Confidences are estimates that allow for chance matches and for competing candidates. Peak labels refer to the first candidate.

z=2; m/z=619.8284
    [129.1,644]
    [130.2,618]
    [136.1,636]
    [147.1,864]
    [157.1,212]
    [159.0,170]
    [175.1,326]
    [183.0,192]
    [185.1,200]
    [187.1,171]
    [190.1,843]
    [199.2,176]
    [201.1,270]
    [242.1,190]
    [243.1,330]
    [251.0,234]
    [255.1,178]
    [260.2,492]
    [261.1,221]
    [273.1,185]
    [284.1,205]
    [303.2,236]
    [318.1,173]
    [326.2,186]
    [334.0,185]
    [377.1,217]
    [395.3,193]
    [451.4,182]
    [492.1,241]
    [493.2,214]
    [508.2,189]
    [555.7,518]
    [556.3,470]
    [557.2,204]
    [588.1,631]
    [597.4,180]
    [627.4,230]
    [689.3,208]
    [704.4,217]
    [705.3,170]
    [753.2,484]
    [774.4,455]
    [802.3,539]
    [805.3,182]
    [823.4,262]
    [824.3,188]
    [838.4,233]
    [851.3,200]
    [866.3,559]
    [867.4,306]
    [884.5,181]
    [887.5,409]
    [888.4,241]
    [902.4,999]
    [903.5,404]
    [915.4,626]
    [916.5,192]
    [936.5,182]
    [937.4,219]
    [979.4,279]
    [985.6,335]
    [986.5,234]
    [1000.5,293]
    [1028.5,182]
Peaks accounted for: y1 (147.1) | W immonium (159.0) | b2-H2O (242.1) | b2 (260.2) | y2 (303.2) | y5(2+) (377.1) | y8(2+) (555.7) | y5 (753.2) | b7-H3PO4 (838.4) | y6 (866.3) | y6 iso1 (867.4) | y7 (979.4)
Best match: KMLLS(ph)WPRK
P(correct): 99%
Competing matches: none found
Modifications: phosphorylation on S5; Precursor error: +1.3 ppm; Intensity explained: 22%; Neutral mass: 1237.642 Da; Residues whose order the peaks leave open: S5-P7

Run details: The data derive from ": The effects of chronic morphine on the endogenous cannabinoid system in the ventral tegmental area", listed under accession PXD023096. The biological material was derived from Rattus norvegicus. The sample: strain: Sprague Dawley; material: ventral tegmental area tissue; extract: RIPA lysate, SDS-PAGE in-gel trypsin digest. MS used: Orbitrap Fusion Lumos. Low-resolution MS/MS; allow 0.5 m/z on fragment masses.